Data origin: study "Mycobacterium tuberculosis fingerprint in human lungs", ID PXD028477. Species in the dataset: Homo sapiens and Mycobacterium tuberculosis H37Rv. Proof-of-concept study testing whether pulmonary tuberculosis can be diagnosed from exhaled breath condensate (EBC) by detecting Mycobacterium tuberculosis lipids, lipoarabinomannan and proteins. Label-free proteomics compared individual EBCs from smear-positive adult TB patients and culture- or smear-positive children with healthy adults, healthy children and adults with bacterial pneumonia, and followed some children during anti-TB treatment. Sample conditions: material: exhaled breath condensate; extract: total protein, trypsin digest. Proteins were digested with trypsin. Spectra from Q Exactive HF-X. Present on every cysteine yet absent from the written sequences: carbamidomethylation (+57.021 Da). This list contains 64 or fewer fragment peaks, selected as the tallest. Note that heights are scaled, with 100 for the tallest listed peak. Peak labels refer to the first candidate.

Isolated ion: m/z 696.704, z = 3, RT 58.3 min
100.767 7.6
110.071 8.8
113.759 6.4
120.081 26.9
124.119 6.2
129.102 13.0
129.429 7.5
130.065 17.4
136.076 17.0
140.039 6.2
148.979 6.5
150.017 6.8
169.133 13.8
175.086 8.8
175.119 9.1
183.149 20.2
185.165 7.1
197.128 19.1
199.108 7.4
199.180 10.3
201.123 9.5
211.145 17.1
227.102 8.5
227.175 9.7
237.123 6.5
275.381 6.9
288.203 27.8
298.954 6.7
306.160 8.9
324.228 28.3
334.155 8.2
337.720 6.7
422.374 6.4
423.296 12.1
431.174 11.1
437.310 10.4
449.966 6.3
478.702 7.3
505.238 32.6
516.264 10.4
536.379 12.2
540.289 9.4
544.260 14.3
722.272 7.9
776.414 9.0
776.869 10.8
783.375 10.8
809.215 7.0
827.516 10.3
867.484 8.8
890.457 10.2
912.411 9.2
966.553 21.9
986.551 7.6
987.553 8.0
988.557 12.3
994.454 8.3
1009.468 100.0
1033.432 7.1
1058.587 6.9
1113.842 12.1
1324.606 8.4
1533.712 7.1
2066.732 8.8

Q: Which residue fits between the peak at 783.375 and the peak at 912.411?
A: Subtraction gives 129.036, which matches the residue mass of glutamate (E) (129.043).

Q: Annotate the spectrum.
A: 1009.468 = y8 | 505.238 = y8++ | 324.228 = int(PLL) | 288.203 = y2 | 966.553 = b9 | 197.128 = b2 | 169.133 = a2 | 536.379 = b5 | 423.296 = b4 | 431.174 = int(LDSD) | 783.375 = y6 | 776.869 = y13++ | 437.310 = int(PLLL) | 540.289 = y4 | 912.411 = y7 | 175.119 = y1 | 110.071 = imm. H | 1324.606 = y11 | 722.272 = int(PENEHD)

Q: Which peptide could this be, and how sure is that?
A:
#1 VPLLLLDSDIPENEHDLR - 99%

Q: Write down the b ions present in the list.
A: b2, b4, b5 and b9.

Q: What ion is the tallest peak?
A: Assignment for m/z 1009.468: y8, i.e. the last 8 residues (PENEHDLR), charge 1+.